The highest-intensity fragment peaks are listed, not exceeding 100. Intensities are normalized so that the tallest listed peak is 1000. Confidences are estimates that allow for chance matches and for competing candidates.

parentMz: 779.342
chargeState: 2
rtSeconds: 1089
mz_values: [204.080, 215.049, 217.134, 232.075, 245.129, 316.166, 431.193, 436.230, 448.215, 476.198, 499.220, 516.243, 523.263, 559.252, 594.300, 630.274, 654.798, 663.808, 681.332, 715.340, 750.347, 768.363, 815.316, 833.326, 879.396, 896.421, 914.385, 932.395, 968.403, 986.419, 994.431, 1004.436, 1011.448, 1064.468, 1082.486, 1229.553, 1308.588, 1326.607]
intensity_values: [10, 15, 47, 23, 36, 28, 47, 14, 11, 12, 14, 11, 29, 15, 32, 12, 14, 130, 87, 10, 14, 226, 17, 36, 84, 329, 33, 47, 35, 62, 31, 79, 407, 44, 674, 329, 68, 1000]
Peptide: AC[Carbamidomethyl]PFADQSSASGGFR (confident)
Formula: C65H96N20O23S; Calculated monoisotopic mass: 1556.6678 Da; Intensity explained: 91%; Bonds covered: 10 of 14; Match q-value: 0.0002; Protein match: Eukaryotic translation initiation factor 3 subunit 7 (PPAR00522_LOCUS16816, A0A7S0YMD9); Position in protein: 325-339; Precursor neutral mass: 1556.669 Da; Residues the ladder does not order: A1-C2, G12-R15
Interpreted peaks: 1326.61 y13; 1082.49 y11; 1011.45 y10; 1229.55 y12; 896.42 y9; 768.36 y8; 663.81 y13++; 681.33 y7; 879.40 y9-NH3; 1308.59 y13-H2O; 431.19 PFAD internal; 217.13 PF-CO internal; 1064.47 y11-H2O; 245.13 PF internal; 594.30 y6; 994.43 y10-NH3; 523.26 y5; 316.17 PFA internal; 232.08 b2; 559.25 PFADQ internal; 654.80 y13-H2O++; 750.35 y8-H2O; 436.23 y4; 476.20 b4; 204.08 a2

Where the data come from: The sample was sourced from Polytomella sp. SAG 198.80. The sample: strain: SAG 198.80; material: cells; medium: HAP medium with acetate (1 gC/L); time: exponential growth phase. Protease: trypsin. Mass spectrometer used: Q Exactive HF.